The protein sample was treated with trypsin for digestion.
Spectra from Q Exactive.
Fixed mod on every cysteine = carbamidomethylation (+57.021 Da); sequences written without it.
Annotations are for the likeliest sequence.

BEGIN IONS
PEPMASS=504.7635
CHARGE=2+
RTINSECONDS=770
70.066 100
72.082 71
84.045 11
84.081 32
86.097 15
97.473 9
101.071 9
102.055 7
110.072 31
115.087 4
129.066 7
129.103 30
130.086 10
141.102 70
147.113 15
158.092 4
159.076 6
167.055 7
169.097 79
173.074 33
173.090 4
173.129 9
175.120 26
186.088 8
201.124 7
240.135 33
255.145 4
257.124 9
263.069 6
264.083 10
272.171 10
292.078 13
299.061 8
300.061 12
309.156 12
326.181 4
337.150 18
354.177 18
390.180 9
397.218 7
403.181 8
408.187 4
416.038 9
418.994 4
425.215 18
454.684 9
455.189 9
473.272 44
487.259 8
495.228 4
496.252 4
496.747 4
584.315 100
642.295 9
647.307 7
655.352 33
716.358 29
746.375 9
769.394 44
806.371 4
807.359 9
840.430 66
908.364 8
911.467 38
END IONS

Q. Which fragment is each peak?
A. y1 (175.120) | y2 (272.171) | y4 (487.259) | y5 (584.315) | y6 (655.352) | y7 (769.394) | y8 (840.430) | y9 (911.467) | b2 (169.097) | b3 (240.135) | b4 (354.177) | b5 (425.215) | y1-NH3 (158.092) | y2-NH3 (255.145) | b4-NH3 (337.150) | b5-NH3 (408.187) | a2 (141.102) | a4 (326.181) | a5 (397.218) | parent-NH3^2+ (496.252) | internal AN (186.088) | internal AAN (257.124) | imm P (70.066) | imm Q-NH3 (84.045) | imm Q (101.071)

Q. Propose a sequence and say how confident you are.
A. PAANAPSQPR
Conf.: very strong

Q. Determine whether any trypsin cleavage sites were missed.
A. It has none.

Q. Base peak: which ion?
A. The peak at m/z 584.315 is the ion y5, which here means the last 5 residues (PSQPR), charge 1+.

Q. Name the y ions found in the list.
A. y1, y2, y4, y5, y6, y7, y8 and y9.